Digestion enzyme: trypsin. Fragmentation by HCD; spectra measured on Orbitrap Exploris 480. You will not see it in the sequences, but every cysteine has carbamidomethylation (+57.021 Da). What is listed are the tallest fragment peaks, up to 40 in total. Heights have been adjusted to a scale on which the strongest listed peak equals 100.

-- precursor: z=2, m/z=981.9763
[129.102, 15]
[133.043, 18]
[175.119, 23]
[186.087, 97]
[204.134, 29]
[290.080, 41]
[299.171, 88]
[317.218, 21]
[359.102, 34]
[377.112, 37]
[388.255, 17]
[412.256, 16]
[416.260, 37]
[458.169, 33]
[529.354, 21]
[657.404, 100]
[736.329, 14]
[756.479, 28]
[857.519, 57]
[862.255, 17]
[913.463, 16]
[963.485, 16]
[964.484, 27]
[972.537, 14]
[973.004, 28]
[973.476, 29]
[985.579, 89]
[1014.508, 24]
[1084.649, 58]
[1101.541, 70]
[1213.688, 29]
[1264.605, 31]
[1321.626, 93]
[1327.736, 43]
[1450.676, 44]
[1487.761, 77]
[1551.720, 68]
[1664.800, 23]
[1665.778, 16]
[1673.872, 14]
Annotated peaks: 175.12 = y1 +R, 416.26 = y4 +GAI, 657.40 = y7 +GAL, 756.48 = y8 +V, 857.52 = y9 +T, 985.58 = y10 +Q, 1084.65 = y11 +V, 1213.69 = y12 +E, 1327.74 = y13 +N, 1487.76 = y14 +C, 1673.87 = y16 +SV, 290.08 = b2 +CE, 377.11 = b3 +S, 359.10 = b3-H2O, 458.17 = b4-H2O, 133.04 = a1, 299.17 = internal GALG
Proposed sequence: CESVCNEVQTVGALGAIR [99%]
Modified residues: only the fixed ones
Monoisotopic mass: 1961.9299 Da
Precursor error: +4.2 ppm
Cleavages seen: 12 of 17
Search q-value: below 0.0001
Neutral mass: 1961.938 Da
Stretches of unproven order: C1-E2, G12-L14, G15-I17